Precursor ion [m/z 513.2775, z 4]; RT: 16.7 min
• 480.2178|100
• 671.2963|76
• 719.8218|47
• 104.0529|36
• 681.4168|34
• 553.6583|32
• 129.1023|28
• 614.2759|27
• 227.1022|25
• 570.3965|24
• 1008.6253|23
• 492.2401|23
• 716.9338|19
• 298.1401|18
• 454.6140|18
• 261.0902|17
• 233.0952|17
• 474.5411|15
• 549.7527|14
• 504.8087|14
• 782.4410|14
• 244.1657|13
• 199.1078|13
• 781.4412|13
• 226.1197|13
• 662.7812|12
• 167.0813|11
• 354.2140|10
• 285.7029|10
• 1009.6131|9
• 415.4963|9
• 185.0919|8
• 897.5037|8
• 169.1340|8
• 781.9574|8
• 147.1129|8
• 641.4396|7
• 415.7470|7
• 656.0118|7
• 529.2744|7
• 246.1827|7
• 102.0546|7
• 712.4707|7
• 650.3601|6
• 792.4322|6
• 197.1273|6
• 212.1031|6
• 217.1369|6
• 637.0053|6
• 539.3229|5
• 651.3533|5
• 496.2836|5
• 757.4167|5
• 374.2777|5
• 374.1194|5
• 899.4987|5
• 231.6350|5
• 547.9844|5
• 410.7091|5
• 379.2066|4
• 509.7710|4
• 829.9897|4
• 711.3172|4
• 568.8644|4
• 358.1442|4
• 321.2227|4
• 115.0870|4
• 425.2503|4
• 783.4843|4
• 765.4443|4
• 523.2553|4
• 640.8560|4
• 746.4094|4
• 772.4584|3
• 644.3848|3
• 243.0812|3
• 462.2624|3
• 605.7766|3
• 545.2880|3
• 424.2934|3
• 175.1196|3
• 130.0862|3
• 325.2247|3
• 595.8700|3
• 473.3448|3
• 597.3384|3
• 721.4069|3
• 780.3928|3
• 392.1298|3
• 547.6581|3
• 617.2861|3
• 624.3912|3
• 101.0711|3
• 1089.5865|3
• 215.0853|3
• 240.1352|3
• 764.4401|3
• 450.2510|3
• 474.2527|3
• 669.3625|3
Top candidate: EMMPEAPQKPQAAAPVKVK [99%]
Chemical formula: C90H152N24O26S2 | Error: +2.8 ppm | Matched intensity: 40% | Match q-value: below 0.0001 | Protein's organism: Akkermansia muciniphila | Neutral mass: 2049.081 Da | Residues whose order the peaks leave open: E1-M2, P4-E5, P7-Q8, P10-A12
Ions assigned: 101.0711 [Imm-Q], 102.0546 [a1+], 104.0529 [Imm-M], 129.1023 [y1-H2O+], 130.0862 [y1-NH3+], 147.1129 [y1+], 233.0952 [a2+], 240.1352 [internal AAP], 243.0812 [b2-H2O+], 246.1827 [y2+], 261.0902 [b2+], 285.7029 [y5++], 298.1401 [internal PEA], 321.2227 [y6++], 325.2247 [internal PVK], 354.2140 [internal PQK], 358.1442 [internal MPE], 374.1194 [b3-H2O+], 374.2777 [y3+], 392.1298 [b3+], 415.4963 [y16++++], 415.7470 [y16++++ isotope], 424.2934 [internal PVKV], 425.2503 [internal APQK], 454.6140 [y13+++], 473.3448 [y4+], 504.8087 [y10++], 523.2553 [internal PEAPQ], 553.6583 [y16+++], 568.8644 [y11++], 570.3965 [y5+], 597.3384 [y17+++], 641.4396 [y6+], 650.3601 [internal PQKPQA], 681.4168 [y13++], 712.4707 [y7+], 716.9338 [y14++], 772.4584 [y15-H2O++], 829.9897 [y16++], 1008.6253 [y10+]

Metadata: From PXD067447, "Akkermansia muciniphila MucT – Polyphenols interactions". The sample was sourced from Akkermansia muciniphila ATCC BAA-835. Conditions of this sample: strain: MucT (ATCC BAA-835); material: cells; medium: basal medium; treatment: vehicle control; time: 21 h. Cleavage enzyme: trypsin. The instrument was Orbitrap Exploris 480, and the fragmentation method was HCD.